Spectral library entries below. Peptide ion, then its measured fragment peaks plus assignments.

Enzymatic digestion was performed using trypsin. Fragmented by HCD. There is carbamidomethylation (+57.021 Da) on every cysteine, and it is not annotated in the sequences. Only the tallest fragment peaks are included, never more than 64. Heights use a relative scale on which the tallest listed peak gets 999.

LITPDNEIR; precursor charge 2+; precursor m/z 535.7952
141.644 16
147.112 54
149.045 20
157.134 18
158.092 17 y1-NH3
167.055 55
169.097 19
171.112 45
173.129 22
175.118 143 y1
193.445 18
199.071 23
199.180 750 a2
201.123 39
213.085 34 int. PD
215.138 26 int. IT
219.387 18
225.042 45
227.175 359 b2
233.134 22
239.094 107
240.094 22
241.091 23
255.836 19
260.196 20
271.177 26 y2-NH3
281.049 34
288.203 197 y2
299.061 459
302.653 21
328.222 35 b3
341.219 94
359.028 46
372.186 467 y6^2+
413.704 29 y7-H2O^2+
415.036 164
417.245 30 y3
420.723 41
422.711 128 y7^2+
443.727 47
463.231 51
472.237 835
527.281 46 parent-NH3^2+
527.778 53
531.288 286 y4
603.290 28
618.308 28
646.312 296 y5
652.379 38
692.964 36
743.366 999 y6
800.384 198
801.406 30
827.392 31 y7-NH3
844.414 665 y7
855.396 29
943.471 47
957.493 88 y8
Certainty: confident

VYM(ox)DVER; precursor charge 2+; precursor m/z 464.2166
147.113 93
156.228 16
157.097 39
158.092 29 y1-NH3
172.073 15
175.089 16
175.119 300 y1
176.036 14
187.108 20
199.073 19
201.124 18
209.104 17
217.334 14
219.113 26
230.082 191
235.144 665 a2
235.168 29
247.108 32
259.072 22
263.140 131 b2
287.135 26 y2-NH3
301.152 44 y5-CH4SO^2+
304.163 50 y2
311.107 30 int. YM(ox)
323.238 19
333.151 21 y5^2+
359.030 39
361.029 140
362.135 22
374.172 29
382.683 185 y6-CH4SO^2+
403.230 431 y3
406.669 20
414.528 20
414.683 156 y6^2+
426.131 23 int. YM(ox)D
501.234 34 y4-NH3
514.760 29
518.258 730 y4
533.307 28
574.271 167
601.294 999 y5-CH4SO
665.294 842 y5
747.343 28
764.358 562 y6-CH4SO
766.348 43
828.355 339 y6
Certainty: confident

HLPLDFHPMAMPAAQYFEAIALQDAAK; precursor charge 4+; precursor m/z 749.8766
147.113 58 y1
169.097 52 int. PA
178.134 58
185.129 52 int. AI
200.103 73 int. AQ
218.150 71 y2
223.155 503 a2
233.165 58
240.134 63 int. PAA
244.093 45 int. QD
249.123 60 int. FE-CO
251.150 999 b2
277.118 231 int. FE
283.143 141 int. YF-CO
289.186 137 y3
311.139 101 int. YF
315.130 43 int. QDA
348.155 122 int. FEA
357.176 49 int. LQD
368.193 147 int. PAAQ
404.214 211 y4
428.212 62 int. ALQD
440.180 84 int. YFE
499.246 70
510.585 112 b14^3+
514.266 57 y5-H2O
515.246 99 y5-NH3
532.272 220 y5
553.606 58
576.316 86 b5
580.290 155 b10^2+
607.623 73 b16^3+
610.299 84 int. PLDFH
645.356 463 y6
645.809 423 b11^2+
646.300 316
716.393 654 y7
729.854 482 b13^2+
765.373 303 b14^2+
773.887 86
815.399 64
829.409 360 b15^2+
829.903 647
860.440 132 b7
897.437 51
900.515 386 y9
902.543 59
909.427 78
910.934 135 b16^2+
911.435 204 b16^2+ isotope
1029.555 311 y10
1040.471 170 b18-NH3^2+
1084.497 44
1159.577 44 b10
1176.627 197 y11
1208.558 142
1279.598 157
1290.609 171 b11
1296.635 46
1297.635 49
1339.689 65 y12
1407.654 259
1529.737 47 b14
1570.699 45
Certainty: confident